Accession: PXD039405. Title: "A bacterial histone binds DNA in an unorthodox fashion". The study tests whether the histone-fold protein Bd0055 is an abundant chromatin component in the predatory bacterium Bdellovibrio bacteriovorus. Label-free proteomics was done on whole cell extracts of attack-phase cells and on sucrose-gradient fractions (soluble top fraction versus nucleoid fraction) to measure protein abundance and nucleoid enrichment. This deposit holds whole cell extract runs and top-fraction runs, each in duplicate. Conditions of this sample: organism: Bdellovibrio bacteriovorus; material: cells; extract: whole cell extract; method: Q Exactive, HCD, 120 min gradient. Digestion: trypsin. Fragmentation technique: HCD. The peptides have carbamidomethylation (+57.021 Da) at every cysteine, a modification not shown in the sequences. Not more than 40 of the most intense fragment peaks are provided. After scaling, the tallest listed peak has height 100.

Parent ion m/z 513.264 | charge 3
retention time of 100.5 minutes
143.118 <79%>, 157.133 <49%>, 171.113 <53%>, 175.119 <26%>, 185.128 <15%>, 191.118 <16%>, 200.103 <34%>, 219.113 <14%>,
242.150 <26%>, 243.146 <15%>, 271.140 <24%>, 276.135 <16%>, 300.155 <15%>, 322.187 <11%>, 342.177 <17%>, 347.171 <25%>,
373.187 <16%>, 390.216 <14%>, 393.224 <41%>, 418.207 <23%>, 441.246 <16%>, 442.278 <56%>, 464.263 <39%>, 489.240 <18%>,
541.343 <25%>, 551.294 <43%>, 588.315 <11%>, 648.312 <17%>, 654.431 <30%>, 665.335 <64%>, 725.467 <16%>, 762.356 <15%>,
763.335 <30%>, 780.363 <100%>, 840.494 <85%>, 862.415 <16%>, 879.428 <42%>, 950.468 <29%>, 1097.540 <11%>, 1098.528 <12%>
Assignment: AVAAGAFAVDNSAAFR (near certain, 99%)
Theoretical neutral mass: 1536.7685 Da; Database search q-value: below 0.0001; Protein match: Aspartate-semialdehyde dehydrogenase (asd, Q6MQI2); Location: 77-92; Taxon: Bdellovibrio bacteriovorus; Measured neutral mass: 1536.770 Da; Order not shown by the fragments: A1-V2, A4-A6
Matched peaks: {"a2": 143.118, "b2": 171.113, "y1": 175.119, "internal AF-CO": 191.118, "internal AAG": 200.103, "internal AF": 219.113, "b3": 242.150, "internal AAGA": 271.140, "internal GAF": 276.135, "y2": 322.187, "internal AGAF": 347.171, "y3": 393.224, "b6": 441.246, "y4": 464.263, "y5": 551.294, "b7": 588.315, "y6-NH3": 648.312, "y6": 665.335, "y7-H2O": 762.356, "y7-NH3": 763.335, "y7": 780.363, "y8": 879.428, "y9": 950.468, "y10": 1097.540}
Apparently also in the isolation window: AIDALVPIGR (2+), giving b2 185.128, b3 300.155, y4 442.278, y5 541.343, y6 654.431, y7 725.467, y8 840.494